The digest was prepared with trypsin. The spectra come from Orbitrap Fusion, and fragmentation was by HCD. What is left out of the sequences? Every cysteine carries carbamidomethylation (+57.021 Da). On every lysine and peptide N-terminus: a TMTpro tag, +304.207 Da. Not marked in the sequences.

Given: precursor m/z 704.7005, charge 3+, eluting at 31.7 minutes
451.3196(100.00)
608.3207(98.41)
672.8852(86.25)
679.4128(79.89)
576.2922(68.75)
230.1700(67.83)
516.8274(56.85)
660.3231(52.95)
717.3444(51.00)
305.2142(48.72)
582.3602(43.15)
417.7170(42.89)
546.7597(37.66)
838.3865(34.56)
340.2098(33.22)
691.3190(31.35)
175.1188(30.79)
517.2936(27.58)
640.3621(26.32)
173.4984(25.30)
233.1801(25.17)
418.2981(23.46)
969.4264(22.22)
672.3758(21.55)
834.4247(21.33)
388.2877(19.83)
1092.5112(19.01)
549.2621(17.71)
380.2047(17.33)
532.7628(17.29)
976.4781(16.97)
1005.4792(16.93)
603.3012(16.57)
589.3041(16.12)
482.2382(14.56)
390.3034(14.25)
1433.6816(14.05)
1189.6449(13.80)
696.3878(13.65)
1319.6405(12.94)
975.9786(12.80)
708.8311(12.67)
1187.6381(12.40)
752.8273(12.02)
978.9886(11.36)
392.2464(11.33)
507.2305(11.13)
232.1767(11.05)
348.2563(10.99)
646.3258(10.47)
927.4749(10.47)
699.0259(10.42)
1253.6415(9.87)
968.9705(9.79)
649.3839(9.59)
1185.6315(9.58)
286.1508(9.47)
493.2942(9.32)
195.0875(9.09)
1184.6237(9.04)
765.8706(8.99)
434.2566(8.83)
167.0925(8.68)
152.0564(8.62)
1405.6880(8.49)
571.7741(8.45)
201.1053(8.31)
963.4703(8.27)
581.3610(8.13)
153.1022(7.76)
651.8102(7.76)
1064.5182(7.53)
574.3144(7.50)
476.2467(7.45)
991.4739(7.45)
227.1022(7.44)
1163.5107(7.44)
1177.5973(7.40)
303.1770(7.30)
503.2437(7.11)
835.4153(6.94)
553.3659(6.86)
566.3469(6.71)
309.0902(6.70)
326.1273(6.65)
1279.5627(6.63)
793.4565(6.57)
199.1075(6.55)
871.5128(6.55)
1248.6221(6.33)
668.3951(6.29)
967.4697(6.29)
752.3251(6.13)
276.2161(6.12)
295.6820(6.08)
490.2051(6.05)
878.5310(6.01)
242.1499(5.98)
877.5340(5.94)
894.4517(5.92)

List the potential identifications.
EREDEELNNPMK
Estimated probability: 0.99

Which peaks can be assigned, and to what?
451.3196 is y1, 679.4128 is y3, 660.3231 is b8 2+, 717.3444 is b9 2+, 305.2142 is whole tag, 582.3602 is y2, 417.7170 is b4 2+, 546.7597 is b6 2+, 340.2098 is y3 2+, 834.4247 is b4, 1092.5112 is b6, 603.3012 is b7 2+, 482.2382 is b5 2+, 1433.6816 is b9, 1319.6405 is b8, 708.8311 is b9-NH3 2+, 699.0259 is precursor-NH3 3+, 765.8706 is b10 2+, 434.2566 is b1, 1405.6880 is a9, 963.4703 is b5, 651.8102 is b8-NH3 2+, 1064.5182 is a6, 793.4565 is y4, 295.6820 is b2 2+

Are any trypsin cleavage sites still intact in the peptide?
1 (after R2).

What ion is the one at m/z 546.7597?
The peak at m/z 546.7597 is the ion b6 2+, which here means the first 6 residues (EREDEE), charge 2+.

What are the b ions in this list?
b1, b2, b4, b5, b6, b7, b8, b9 and b10.

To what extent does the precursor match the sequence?
Computed m/z 704.7011, giving -0.8 ppm error.